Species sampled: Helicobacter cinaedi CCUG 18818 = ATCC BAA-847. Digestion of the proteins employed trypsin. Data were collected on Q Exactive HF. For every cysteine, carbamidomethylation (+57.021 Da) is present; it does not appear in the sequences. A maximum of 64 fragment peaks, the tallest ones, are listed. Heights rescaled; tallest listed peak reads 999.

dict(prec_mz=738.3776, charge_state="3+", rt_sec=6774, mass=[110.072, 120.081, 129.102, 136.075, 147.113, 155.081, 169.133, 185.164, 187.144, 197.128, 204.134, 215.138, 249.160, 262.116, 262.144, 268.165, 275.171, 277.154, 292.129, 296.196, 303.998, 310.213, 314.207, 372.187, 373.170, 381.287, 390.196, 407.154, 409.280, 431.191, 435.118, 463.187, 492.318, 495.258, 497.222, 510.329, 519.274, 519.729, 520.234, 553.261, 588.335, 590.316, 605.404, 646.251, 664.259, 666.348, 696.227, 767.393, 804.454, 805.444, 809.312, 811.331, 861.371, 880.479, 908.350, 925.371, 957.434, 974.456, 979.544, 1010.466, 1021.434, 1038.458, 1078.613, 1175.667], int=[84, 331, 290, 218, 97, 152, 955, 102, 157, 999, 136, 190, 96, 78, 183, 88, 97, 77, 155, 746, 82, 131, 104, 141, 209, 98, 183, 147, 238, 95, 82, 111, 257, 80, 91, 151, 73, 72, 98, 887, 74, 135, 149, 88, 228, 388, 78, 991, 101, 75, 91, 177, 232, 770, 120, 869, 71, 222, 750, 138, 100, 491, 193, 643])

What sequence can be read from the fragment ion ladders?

From precursor m/z 738.3776 and charge 3+, the neutral mass comes to 2212.111 Da.

y ions read from the C-terminal end; the starting point is water plus a proton (19.018):
y1 147.113: +128.095 = K
y2 262.144: +115.031 = D
y3 390.196: +128.052 = Q
y4 553.261: +163.065 = Y
y5 666.348: +113.087 = L/I
y6 767.393: +101.045 = T
y7 880.479: +113.086 = L/I
y8 979.544: +99.065 = V
y9 1078.613: +99.069 = V
y10 1175.667: +97.054 = P
Gap between the last y ion and the whole peptide (MH+): 1037.45 = an open gap

Reading from the N-terminal end, the b series starts at a proton (1.007):
b ion 664.259: +663.252 = an open gap
b ion 811.331: +147.072 = F
b ion 925.371: +114.040 = N
b ion 1038.458: +113.087 = L/I

What the steps support is [gap 663.252]FNLPVVLTLYQDK; they leave the rest open. Any L could be I.

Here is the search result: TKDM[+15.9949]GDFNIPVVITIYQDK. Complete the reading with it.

663.252 = TKDM[+15.9949]GD (calculated 663.253)
The whole peptide comes to 2212.109 Da, against 2212.111 measured.

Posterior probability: 99%
Fragment annotation: immonium F (120.081), y1-H2O+ (129.102), immonium Y (136.075), y1+ (147.113), int(PV-CO) (169.133), int(IT-CO) (187.144), int(PV) (197.128), int(IT) (215.138), int(IY-CO) (249.160), int(FN) (262.116), y2+ (262.144), int(IY) (277.154), int(YQ) (292.129), int(PVV) (296.196), int(IPV) (310.213), int(VIT) (314.207), y3-H2O+ (372.187), y3-NH3+ (373.170), y3+ (390.196), int(YQD) (407.154), int(IPVV) (409.280), int(DM[+15.9949]GD) (435.118), b8++ (463.187), int(PVVIT) (510.329), b9++ (519.729), y4+ (553.261), y10++ (588.335), b6-H2O+ (646.251), b6+ (664.259), y5+ (666.348), y6+ (767.393), b7+ (811.331), b8-CH4SO+ (861.371), y7+ (880.479), b8-NH3+ (908.350), b8+ (925.371), b9-CH4SO+ (974.456), y8+ (979.544), a9+ (1010.466), b9-NH3+ (1021.434), b9+ (1038.458), y9+ (1078.613), y10+ (1175.667)